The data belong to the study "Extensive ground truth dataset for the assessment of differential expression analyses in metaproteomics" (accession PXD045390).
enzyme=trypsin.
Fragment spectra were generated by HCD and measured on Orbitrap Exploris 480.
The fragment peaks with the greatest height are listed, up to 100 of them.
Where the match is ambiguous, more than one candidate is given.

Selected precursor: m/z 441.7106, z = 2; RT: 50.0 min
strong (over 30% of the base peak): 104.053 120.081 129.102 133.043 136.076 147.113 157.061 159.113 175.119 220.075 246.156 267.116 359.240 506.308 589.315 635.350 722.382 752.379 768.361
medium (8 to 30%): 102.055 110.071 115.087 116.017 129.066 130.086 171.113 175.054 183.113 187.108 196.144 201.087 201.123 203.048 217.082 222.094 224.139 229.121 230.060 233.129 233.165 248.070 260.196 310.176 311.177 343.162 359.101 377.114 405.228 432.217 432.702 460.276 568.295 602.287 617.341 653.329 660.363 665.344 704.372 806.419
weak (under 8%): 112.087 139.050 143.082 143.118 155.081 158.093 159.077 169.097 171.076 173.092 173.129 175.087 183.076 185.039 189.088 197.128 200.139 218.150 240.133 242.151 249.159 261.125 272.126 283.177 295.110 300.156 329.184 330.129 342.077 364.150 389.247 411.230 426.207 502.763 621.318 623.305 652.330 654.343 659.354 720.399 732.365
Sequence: C(+57.02)SEFLAR [high, 99%]
Molecular formula: C37H59N11O12S
Calculated mass: 881.4065 Da
Precursor mass error: +0.1 ppm
Backbone bonds with an ion: 6 of 6
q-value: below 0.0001
Order not fixed by the main ion series: none
Assignments:
102.055  imm(E)
112.087  imm(R-NH3)
120.081  imm(F)
133.043  a1
158.093  y1-NH3
175.119  y1
220.075  a2
230.060  b2-H2O
246.156  y2
248.070  b2
359.101  b3-H2O
359.240  y3
364.150  internal SEF
377.114  b3
432.702  parent-H2O(2+)
506.308  y4
617.341  y5-H2O
635.350  y5
704.372  y6-H2O
722.382  y6